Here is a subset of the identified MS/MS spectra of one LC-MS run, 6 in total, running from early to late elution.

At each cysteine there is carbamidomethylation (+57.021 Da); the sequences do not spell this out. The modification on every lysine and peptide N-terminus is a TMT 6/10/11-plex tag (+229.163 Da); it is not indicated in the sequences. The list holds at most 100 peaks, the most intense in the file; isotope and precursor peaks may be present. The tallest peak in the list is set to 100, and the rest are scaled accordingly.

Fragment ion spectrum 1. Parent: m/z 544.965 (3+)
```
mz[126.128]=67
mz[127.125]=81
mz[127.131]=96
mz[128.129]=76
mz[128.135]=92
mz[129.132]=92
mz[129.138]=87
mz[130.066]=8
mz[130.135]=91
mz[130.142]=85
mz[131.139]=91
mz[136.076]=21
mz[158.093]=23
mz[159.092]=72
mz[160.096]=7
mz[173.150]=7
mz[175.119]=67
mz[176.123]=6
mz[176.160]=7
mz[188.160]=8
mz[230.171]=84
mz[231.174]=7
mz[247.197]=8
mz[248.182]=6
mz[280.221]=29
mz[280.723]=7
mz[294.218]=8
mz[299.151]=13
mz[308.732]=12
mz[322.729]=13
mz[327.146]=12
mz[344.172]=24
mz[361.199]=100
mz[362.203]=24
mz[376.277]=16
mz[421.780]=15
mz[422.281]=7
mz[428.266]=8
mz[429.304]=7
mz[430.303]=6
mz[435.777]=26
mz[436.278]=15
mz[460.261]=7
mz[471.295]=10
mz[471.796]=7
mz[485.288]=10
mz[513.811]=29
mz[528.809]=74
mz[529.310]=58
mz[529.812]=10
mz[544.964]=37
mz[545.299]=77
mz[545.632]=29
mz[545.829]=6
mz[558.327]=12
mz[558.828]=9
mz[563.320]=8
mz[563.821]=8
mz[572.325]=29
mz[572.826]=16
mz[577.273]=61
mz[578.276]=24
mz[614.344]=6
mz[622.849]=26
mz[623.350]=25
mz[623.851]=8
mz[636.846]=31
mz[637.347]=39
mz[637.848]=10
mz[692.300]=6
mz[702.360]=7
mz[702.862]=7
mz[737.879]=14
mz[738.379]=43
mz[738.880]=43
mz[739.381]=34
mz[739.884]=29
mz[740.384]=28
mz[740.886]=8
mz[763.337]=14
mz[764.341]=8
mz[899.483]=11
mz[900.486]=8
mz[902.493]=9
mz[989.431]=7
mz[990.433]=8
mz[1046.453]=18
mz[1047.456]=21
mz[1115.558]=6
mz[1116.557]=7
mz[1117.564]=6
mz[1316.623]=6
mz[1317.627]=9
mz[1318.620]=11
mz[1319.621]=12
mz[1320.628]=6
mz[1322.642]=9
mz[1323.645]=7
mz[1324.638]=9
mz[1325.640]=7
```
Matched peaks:
ion	m/z
y1	175.119
y2	361.199
y4	577.273
y5	692.300
y6	763.337
y8	989.431
y9	1046.453
b1 2+	294.218
b2 2+	322.729
b4 2+	435.777
b5 2+	471.295
b6 2+	528.809
b7 2+	572.325
b8 2+	636.846
y1-NH3	158.093
y2-NH3	344.172
b7-H2O 2+	563.320
precursor 3+	544.964
immonium W	159.092
cleaved tag	230.171
tag reporter	126.128
tag reporter	127.125
tag reporter	127.131
tag reporter	128.129
tag reporter	128.135
tag reporter	129.132
tag reporter	129.138
tag reporter	130.135
tag reporter	130.142
tag reporter	131.139
immonium W 13C	160.096
y1 13C	176.123
cleaved tag 13C	231.174
y2 13C	362.203
b4 2+ 13C	436.278
b5 2+ 13C	471.796
b6 2+ 13C	529.310
b6 2+ 13C2	529.812
b7-H2O 2+ 13C	563.821
b7 2+ 13C	572.826
y4 13C	578.276
b8 2+ 13C	637.347
b8 2+ 13C2	637.848
y6 13C	764.341
y8 13C	990.433
y9 13C	1047.456
Proposed sequence: KGPEADSEWR, 99%

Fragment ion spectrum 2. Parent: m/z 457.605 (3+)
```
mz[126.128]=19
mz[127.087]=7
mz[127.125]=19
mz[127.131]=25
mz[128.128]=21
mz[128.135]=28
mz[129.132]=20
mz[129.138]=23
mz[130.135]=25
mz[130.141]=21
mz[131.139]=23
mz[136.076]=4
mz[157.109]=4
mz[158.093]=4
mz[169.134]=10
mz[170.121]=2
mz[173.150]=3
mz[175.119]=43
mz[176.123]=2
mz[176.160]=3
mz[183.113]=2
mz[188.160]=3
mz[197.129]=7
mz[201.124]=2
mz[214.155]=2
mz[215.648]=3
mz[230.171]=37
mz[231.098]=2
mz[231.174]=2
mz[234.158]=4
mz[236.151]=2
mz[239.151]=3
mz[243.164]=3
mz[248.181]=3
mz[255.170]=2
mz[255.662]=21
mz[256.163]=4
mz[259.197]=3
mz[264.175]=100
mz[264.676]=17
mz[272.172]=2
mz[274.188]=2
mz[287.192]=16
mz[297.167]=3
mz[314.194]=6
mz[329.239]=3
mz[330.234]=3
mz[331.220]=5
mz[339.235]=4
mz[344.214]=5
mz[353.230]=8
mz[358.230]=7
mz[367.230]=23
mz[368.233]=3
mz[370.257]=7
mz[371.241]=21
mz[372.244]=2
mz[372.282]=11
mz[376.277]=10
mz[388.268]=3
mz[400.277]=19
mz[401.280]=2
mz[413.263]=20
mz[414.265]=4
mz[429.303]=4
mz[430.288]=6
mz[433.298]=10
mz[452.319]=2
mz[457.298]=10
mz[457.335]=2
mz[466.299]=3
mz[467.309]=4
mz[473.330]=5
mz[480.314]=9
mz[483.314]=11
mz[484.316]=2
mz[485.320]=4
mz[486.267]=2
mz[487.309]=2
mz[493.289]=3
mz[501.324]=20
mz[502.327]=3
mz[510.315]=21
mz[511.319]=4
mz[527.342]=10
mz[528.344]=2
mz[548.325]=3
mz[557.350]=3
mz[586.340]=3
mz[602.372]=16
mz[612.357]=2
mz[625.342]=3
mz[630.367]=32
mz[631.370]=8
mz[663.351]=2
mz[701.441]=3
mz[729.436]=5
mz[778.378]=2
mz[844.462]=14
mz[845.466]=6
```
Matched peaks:
ion	m/z
y1	175.119
y2	331.220
y3	430.288
y3 2+	215.648
y4	527.342
y4 2+	264.175
y8 2+	486.267
b1	287.192
b2	400.277
b3	501.324
b4	630.367
b5	729.436
b6	844.462
y1-H2O	157.109
y1-NH3	158.093
y2-NH3	314.194
y3-NH3	413.263
y4-NH3	510.315
y4-NH3 2+	255.662
y5-NH3	625.342
b3-H2O	483.314
b4-H2O	612.357
a1	259.197
a2	372.282
a3	473.330
a4	602.372
a5	701.441
int(PV-CO)	169.134
int(PV)	197.129
int(TE)	231.098
int(PVR)	353.230
cleaved tag	230.171
tag reporter	126.128
tag reporter	127.125
tag reporter	127.131
tag reporter	128.128
tag reporter	128.135
tag reporter	129.132
tag reporter	129.138
tag reporter	130.135
tag reporter	130.141
tag reporter	131.139
y1 13C	176.123
cleaved tag 13C	231.174
y4-NH3 2+ 13C	256.163
y4 2+ 13C	264.676
b2 13C	401.280
y3-NH3 13C	414.265
b3-H2O 13C	484.316
b3 13C	502.327
y4-NH3 13C	511.319
y4 13C	528.344
b4 13C	631.370
b6 13C	845.466
Proposed sequence: GLTEVDPVRR, 99%

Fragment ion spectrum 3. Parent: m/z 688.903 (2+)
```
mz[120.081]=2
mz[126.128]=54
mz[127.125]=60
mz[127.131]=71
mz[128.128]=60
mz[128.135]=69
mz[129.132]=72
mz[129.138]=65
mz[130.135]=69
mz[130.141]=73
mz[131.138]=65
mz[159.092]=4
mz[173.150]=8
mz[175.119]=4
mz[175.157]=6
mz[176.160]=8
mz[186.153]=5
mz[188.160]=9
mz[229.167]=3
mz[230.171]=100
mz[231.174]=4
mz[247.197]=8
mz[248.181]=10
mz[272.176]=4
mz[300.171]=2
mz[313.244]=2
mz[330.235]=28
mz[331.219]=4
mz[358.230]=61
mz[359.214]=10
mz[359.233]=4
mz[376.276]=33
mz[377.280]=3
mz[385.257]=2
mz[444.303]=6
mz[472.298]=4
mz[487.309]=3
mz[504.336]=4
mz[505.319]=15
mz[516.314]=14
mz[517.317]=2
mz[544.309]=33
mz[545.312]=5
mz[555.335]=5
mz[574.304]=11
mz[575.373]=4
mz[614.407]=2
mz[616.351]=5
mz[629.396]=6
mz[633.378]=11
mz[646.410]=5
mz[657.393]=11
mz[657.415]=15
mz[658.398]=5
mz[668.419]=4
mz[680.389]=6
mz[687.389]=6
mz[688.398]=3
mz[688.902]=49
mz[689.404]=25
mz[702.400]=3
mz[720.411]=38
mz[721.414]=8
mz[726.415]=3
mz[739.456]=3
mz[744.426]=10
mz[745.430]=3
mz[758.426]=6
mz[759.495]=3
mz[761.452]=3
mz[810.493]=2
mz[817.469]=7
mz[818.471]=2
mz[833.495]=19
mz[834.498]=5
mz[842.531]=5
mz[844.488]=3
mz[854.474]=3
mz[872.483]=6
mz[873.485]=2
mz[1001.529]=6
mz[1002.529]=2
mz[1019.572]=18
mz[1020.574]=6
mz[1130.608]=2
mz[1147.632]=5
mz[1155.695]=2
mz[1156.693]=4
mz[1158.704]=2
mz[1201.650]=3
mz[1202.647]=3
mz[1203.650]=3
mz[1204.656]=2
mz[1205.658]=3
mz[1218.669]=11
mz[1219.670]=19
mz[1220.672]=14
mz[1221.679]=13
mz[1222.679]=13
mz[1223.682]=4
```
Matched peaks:
ion	m/z
y1	376.276
y2	505.319
y3	633.378
y4	720.411
y5	833.495
y6	1019.572
b1	358.230
b2	544.309
b3	657.393
b4	744.426
b5	872.483
b6	1001.529
y2-H2O	487.309
y3-NH3	616.351
y4-H2O	702.400
b4-H2O	726.415
b5-H2O	854.474
a1	330.235
a2	516.314
a3	629.396
a5	844.488
precursor-NH3 2+	680.389
precursor 2+	688.902
int(WL-CO)	272.176
int(WL)	300.171
immonium W	159.092
cleaved tag	230.171
tag reporter	126.128
tag reporter	127.125
tag reporter	127.131
tag reporter	128.128
tag reporter	128.135
tag reporter	129.132
tag reporter	129.138
tag reporter	130.135
tag reporter	130.141
tag reporter	131.138
cleaved tag 13C	231.174
b1 13C	359.233
y1 13C	377.280
a2 13C	517.317
b2 13C	545.312
b3 13C	658.398
precursor 2+ 13C	689.404
y4 13C	721.414
b4 13C	745.430
y5 13C	834.498
b5 13C	873.485
b6 13C	1002.529
y6 13C	1020.574
Proposed sequence: QWLSQEK, 99%
Apparently also in the isolation window: AASDIAM[Oxidation]TELPPTHPIR (3+, m/z 689.04): y1 175.119, y3 385.257, b4 574.304, b5 687.389, b6 758.426, y7 817.469

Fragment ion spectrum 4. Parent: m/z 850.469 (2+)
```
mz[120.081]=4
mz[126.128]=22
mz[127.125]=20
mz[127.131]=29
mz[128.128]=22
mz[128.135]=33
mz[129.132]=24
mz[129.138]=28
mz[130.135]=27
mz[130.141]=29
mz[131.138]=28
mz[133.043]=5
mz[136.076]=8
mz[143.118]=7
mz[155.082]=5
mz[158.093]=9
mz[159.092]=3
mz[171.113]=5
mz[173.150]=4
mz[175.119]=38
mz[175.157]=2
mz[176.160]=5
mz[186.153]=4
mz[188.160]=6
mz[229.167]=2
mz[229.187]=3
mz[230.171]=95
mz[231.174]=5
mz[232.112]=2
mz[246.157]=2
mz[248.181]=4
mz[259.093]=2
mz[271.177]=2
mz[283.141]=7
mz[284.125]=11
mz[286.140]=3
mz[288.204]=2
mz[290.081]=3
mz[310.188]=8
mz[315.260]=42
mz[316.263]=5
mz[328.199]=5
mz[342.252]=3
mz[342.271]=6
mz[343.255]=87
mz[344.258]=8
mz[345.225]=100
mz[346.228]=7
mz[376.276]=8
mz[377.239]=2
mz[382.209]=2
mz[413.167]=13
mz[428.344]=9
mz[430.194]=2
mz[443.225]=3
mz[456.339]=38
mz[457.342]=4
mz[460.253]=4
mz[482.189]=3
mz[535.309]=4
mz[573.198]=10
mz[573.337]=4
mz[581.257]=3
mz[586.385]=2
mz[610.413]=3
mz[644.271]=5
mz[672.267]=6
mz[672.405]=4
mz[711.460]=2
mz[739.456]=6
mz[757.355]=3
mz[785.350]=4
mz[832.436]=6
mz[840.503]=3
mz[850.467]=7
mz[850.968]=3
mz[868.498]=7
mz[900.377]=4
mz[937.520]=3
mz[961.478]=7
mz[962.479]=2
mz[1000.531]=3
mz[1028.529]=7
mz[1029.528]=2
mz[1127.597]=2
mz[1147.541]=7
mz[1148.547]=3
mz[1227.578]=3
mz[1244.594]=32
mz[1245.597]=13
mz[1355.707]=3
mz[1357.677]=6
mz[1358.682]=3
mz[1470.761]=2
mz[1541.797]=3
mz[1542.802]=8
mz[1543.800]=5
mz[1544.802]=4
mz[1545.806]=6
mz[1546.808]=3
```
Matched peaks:
ion	m/z
y1	175.119
y2	288.204
y3	345.225
y4	460.253
y5	573.337
y6	672.405
y7	832.436
y8	961.478
y10	1147.541
y11	1244.594
y12	1357.677
b1	343.255
b2	456.339
b4	610.413
b5	739.456
b6	868.498
b7	1028.529
b8	1127.597
b10	1355.707
y1-NH3	158.093
y2-NH3	271.177
y3-NH3	328.199
y4-NH3	443.225
y11-NH3	1227.578
a1	315.260
a2	428.344
a5	711.460
a6	840.503
a7	1000.531
precursor 2+	850.467
int(GL-CO)	143.118
int(PG)	155.082
int(GL)	171.113
int(EE)	259.093
int(PGE)	284.125
int(LDG)	286.140
int(EC)	290.081
int(PGEE)	413.167
int(PGEEC)	573.198
int(PGEECV)	672.267
immonium C(cam)	133.043
cleaved tag	230.171
tag reporter	126.128
tag reporter	127.125
tag reporter	127.131
tag reporter	128.128
tag reporter	128.135
tag reporter	129.132
tag reporter	129.138
tag reporter	130.135
tag reporter	130.141
tag reporter	131.138
cleaved tag 13C	231.174
a1 13C	316.263
b1 13C	344.258
y3 13C	346.228
b2 13C	457.342
precursor 2+ 13C	850.968
y8 13C	962.479
b7 13C	1029.528
y10 13C	1148.547
y11 13C	1245.597
y12 13C	1358.682
Proposed sequence: LLPGEECVLDGLR, 99%

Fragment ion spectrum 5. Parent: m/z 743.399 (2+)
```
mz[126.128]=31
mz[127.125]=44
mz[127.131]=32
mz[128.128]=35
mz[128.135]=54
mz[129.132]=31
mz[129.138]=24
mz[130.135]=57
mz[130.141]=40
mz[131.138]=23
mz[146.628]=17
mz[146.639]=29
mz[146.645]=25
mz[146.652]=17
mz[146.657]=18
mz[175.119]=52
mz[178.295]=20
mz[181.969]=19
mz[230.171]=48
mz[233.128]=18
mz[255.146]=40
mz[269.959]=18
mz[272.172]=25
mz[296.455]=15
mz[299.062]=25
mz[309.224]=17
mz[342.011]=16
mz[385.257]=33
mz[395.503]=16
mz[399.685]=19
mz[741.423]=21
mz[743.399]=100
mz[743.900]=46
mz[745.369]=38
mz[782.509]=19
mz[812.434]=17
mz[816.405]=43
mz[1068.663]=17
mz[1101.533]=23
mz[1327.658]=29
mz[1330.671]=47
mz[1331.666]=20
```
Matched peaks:
ion	m/z
y1	175.119
y2	272.172
y3	385.257
y7	741.423
b6	745.369
b7	816.405
b10	1101.533
y2-NH3	255.146
precursor 2+	743.399
cleaved tag	230.171
tag reporter	126.128
tag reporter	127.125
tag reporter	127.131
tag reporter	128.128
tag reporter	128.135
tag reporter	129.132
tag reporter	129.138
tag reporter	130.135
tag reporter	130.141
tag reporter	131.138
precursor 2+ 13C	743.900
Proposed sequence: GGSQGEAVGELPR, 90%

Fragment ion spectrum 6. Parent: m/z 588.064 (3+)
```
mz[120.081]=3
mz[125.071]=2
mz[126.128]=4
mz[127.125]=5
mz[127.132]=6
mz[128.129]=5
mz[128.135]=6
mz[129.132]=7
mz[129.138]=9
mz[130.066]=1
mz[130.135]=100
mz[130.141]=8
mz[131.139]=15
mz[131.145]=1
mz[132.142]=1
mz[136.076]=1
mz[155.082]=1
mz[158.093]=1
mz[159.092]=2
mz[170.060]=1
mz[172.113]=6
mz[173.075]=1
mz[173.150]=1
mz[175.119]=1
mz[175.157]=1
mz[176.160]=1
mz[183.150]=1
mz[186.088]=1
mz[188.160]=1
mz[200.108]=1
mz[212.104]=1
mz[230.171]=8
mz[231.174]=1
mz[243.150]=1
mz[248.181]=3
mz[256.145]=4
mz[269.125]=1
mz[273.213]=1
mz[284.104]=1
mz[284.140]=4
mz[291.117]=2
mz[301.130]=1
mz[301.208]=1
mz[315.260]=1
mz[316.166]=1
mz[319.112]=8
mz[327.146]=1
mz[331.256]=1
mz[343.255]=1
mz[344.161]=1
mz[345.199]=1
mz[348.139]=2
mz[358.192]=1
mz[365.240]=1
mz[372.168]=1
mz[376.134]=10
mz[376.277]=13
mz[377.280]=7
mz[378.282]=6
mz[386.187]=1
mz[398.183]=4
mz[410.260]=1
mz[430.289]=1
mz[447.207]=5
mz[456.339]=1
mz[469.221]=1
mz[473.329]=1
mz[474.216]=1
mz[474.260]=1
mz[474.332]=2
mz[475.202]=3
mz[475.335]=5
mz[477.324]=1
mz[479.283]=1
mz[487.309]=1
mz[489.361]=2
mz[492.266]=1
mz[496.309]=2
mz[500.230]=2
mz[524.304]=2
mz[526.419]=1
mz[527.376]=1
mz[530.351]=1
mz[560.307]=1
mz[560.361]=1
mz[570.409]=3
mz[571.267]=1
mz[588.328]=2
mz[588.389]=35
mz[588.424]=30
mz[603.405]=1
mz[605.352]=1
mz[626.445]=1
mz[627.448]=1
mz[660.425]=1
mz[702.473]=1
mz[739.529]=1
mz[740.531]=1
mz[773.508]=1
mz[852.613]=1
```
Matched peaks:
ion	m/z
y1	376.277
y2	489.361
y3	603.405
y4	660.425
y5	773.508
b1	343.255
b2	456.339
b3	527.376
b4	626.445
b5	739.529
b6	852.613
y8-NH3 2+	560.361
a1	315.260
cleaved tag	230.171
tag reporter	126.128
tag reporter	127.125
tag reporter	127.132
tag reporter	128.129
tag reporter	128.135
tag reporter	129.132
tag reporter	129.138
tag reporter	130.135
tag reporter	130.141
tag reporter	131.139
tag reporter	131.145
tag reporter 13C	132.142
cleaved tag 13C	231.174
y1 13C	377.280
b4 13C	627.448
b5 13C	740.531
Proposed sequence: ILAVILHLGNLK, 99%

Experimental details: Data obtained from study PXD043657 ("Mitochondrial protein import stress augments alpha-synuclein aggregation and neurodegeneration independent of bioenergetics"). Sample: Mus musculus. Sample details: material: spinal cord, Triton X-100 insoluble fraction; extract: 0.5% Triton X-100 insoluble fraction. Protease: trypsin. The mass spectrometer used for acquisition was Orbitrap Fusion Lumos.